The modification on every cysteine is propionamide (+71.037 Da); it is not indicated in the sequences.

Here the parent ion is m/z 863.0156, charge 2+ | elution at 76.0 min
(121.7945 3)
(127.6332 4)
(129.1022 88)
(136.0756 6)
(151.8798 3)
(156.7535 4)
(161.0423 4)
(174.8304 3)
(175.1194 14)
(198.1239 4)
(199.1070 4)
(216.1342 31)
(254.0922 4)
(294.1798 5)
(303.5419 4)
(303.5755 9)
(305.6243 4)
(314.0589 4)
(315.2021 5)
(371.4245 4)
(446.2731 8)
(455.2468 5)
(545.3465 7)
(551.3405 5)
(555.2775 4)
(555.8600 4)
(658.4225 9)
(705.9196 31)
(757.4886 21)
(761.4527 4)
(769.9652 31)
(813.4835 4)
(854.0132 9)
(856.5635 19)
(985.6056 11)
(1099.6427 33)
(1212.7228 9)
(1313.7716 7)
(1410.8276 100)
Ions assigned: 175.1194 y1, 198.1239 int. SK-H2O, 199.1070 int. PT, 216.1342 int. SK, 315.2021 b3, 446.2731 y4, 545.3465 y5, 555.2775 int. PTLNE, 658.4225 y6, 705.9196 y13^2, 757.4886 y7, 761.4527 y14-NH3^2, 769.9652 y14^2, 813.4835 y15^2, 854.0132 precursor-H2O^2, 856.5635 y8, 985.6056 y9, 1099.6427 y10, 1212.7228 y11, 1313.7716 y12, 1410.8276 y13
Best match: VSKPTLNEVVIVSAIR
Probability correct: 0.99
PTMs: none
Molecular formula: C77H137N21O23
Calculated mass: 1724.0196 Da
Share of listed intensity explained: 69%
Backbone bonds with an ion: 13 of 15
From protein: Acetyl-CoA acetyltransferase, mitochondrial (ACAT1, Q29RZ0)
Species: Bos taurus
Residues whose order the peaks leave open: S13-I15

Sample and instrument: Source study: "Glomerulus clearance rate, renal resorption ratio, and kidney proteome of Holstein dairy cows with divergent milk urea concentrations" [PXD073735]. Sample organism: Bos taurus. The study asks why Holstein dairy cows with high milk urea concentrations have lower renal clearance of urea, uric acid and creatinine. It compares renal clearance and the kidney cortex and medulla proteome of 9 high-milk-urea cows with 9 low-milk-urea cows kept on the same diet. The sample: strain: German Holstein; material: kidney cortex and medulla; medium: total mixed ration, 15% crude protein. The proteins had been digested by trypsin. Which instrument? Q Exactive HF.